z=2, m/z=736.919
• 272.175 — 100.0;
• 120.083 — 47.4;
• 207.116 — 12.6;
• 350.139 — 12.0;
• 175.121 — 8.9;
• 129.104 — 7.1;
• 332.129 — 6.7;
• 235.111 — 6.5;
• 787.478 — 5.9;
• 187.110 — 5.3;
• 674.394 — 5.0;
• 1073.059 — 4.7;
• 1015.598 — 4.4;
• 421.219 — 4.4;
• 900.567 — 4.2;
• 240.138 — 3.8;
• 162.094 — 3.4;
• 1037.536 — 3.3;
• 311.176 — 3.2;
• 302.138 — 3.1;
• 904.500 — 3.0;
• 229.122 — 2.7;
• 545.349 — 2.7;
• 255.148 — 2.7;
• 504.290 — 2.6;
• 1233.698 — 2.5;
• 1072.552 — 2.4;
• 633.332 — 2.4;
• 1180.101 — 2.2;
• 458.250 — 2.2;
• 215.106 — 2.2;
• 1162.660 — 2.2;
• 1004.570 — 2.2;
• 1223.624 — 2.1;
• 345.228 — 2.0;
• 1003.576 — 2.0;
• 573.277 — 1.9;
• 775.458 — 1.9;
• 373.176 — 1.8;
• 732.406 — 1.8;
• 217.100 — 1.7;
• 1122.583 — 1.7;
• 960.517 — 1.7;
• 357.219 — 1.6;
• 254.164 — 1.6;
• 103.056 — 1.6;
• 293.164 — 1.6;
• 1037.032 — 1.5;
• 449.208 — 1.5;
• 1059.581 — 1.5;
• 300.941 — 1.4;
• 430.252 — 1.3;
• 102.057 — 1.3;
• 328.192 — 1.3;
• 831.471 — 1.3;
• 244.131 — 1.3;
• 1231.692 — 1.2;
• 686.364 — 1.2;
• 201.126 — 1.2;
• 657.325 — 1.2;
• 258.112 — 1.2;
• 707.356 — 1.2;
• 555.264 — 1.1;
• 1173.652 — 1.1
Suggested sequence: [Gln->pyro-Glu]-QKAFDLLETVGLR (very high, 99%)
Cleavages seen: 9 of 12
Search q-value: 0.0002
Organism: Carnobacterium maltaromaticum
Observed mass: 1471.823 Da
Order not fixed by the main ion series: Q1-K2, T9-V10, G11-L12
Annotation:
175.121 y1
345.228 y3
545.349 y5
674.394 y6
787.478 y7
900.567 y8
1015.598 y9
1162.660 y10
1233.698 y11
240.138 b2
311.176 b3
458.250 b4
573.277 b5
686.364 b6
293.164 b3-18
555.264 b5-18
430.252 a4
102.057 Imm-E
120.083 Imm-F

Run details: Experimental condition: material: bacterial cells; medium: meat simulation medium; time: exponential growth phase. The proteins were cleaved with trypsin. Note that the data were acquired on Q Exactive HF-X with HCD fragmentation.